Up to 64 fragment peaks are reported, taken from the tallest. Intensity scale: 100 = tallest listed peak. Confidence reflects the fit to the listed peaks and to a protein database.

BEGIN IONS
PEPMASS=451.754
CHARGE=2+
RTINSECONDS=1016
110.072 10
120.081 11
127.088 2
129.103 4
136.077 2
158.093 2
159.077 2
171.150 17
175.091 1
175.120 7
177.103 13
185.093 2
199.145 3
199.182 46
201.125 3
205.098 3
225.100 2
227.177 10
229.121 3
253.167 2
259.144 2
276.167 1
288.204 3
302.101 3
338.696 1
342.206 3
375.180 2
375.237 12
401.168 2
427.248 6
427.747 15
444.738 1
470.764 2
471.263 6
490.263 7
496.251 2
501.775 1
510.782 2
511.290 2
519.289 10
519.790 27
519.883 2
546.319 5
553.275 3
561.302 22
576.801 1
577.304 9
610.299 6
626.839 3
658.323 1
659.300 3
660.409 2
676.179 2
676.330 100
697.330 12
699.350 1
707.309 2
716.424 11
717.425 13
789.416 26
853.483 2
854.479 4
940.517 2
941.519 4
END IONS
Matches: {"LLDADVTR": "99%"}
Elemental formula: C38H67N11O14; Calculated monoisotopic mass: 901.4869 Da; Explained intensity: 52%; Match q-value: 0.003; Measured neutral mass: 901.493 Da
Identified fragments: 175.120 = y1, 276.167 = y2, 375.237 = y3, 490.263 = y4, 561.302 = y5, 676.330 = y6, 789.416 = y7, 227.177 = b2, 342.206 = b3, 158.093 = y1-NH3, 259.144 = y2-NH3, 658.323 = y6-H2O, 659.300 = y6-NH3, 199.182 = a2, 201.125 = internal VT, 229.121 = internal LD, 302.101 = internal DAD, 401.168 = internal DADV

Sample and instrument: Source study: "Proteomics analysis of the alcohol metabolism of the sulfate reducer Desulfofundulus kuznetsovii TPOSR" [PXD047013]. Taxonomy: Desulfofundulus sp. TPOSR. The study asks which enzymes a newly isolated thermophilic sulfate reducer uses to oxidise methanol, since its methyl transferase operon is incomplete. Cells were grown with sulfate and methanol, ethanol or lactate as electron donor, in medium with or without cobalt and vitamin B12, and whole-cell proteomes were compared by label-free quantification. Sample conditions: strain: TPOSR (DSM 110707); genome: GCF_011393055.1; material: cells; treatment: methanol (20 mM) as electron donor; time: mid-exponential phase. Enzyme used for proteolysis: trypsin. Spectra were acquired by HCD fragmentation; the instrument was Orbitrap Exploris 480.